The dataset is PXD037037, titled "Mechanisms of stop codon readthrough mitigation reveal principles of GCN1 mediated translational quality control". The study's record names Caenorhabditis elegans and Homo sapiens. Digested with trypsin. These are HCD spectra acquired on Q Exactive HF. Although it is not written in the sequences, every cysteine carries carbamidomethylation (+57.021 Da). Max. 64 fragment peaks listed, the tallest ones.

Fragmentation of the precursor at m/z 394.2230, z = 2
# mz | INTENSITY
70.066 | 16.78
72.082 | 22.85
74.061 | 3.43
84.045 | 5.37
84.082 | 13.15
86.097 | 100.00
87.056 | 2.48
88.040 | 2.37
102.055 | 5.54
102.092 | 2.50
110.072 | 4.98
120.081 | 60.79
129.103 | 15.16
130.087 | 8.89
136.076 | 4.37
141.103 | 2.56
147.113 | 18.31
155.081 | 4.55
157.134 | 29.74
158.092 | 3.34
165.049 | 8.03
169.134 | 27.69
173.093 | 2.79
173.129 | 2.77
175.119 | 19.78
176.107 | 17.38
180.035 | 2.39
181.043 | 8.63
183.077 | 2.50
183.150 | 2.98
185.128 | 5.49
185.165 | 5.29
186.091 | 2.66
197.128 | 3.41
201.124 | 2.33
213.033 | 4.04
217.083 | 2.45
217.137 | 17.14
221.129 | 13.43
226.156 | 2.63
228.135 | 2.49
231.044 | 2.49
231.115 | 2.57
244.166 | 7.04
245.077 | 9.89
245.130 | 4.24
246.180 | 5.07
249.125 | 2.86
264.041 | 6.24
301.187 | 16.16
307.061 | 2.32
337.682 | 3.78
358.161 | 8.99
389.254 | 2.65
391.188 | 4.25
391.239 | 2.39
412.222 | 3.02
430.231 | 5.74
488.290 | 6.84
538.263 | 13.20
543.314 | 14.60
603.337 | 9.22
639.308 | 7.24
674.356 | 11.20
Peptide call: LMIEGPK - 99%
Molecular formula: C35H62N8O10S; Theoretical neutral mass: 786.4310 Da; Cleavages seen: 6 of 6; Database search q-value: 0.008; Protein's organism: Caenorhabditis elegans; Observed mass: 786.431 Da
Peak identities:
  70.066 imm. P
  84.045 imm. E-H2O
  84.082 imm. K-NH3
  86.097 imm. L/I
  102.055 imm. E
  129.103 y1-H2O
  130.087 y1-NH3
  147.113 y1
  217.137 a2
  226.156 y2-H2O
  244.166 y2
  245.130 b2
  301.187 y3
  337.682 y6++
  412.222 y4-H2O
  430.231 y4
  543.314 y5
  674.356 y6